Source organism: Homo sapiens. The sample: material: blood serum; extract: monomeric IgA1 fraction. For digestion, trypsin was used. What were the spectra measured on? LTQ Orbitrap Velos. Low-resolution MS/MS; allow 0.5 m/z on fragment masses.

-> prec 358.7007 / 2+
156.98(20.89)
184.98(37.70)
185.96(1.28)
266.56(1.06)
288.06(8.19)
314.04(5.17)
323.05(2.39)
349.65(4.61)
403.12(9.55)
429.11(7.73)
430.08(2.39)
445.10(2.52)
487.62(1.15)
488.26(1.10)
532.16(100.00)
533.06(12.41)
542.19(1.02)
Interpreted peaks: no ion series assigned
Match: unidentified
Precursor neutral mass: 715.387 Da